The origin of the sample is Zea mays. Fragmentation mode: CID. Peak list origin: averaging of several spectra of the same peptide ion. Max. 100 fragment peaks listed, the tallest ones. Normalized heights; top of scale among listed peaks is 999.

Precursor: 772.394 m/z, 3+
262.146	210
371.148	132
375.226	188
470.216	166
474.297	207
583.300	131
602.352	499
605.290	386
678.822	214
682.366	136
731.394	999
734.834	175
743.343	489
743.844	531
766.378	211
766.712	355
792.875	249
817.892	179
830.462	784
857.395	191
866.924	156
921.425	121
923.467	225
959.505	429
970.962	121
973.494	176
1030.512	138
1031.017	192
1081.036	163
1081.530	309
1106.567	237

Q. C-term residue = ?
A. Arginine (R).

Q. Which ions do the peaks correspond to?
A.
y2 +SR	262.146
y3 +L	375.226
y4 +V	474.297
y5 +Q	602.352
y6 +E	731.394
y7 +V	830.462
y8 +E	959.505
y9 +F	1106.567
y14^2	866.924
y15^2 +L	923.467
y17^2 +DV	1030.512
y18^2 +T	1081.036
b4	371.148
b5 +V	470.216
b6 +L	583.300
b7 +V	682.366
b11^2	605.290
b12^2 +F	678.822
b13^2 +E	743.343
b14^2 +V	792.875
b15^2 +E	857.395
b16^2 +Q	921.425
b17^2 +V	970.962
b13-NH3^2	734.834
precursor-H2O^3	766.378
precursor-NH3^3	766.712
b13^2 13C	743.844
y17^2 13C	1031.017
y18^2 13C	1081.530

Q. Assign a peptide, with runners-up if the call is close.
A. GPTDVLVHDFQFEVEQVLSR
Confidence: 99%

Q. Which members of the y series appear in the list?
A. y2, y3, y4, y5, y6, y7, y8, y9, y14, y15, y17 and y18.

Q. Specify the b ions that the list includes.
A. b4, b5, b6, b7, b11, b12, b13, b14, b15, b16 and b17.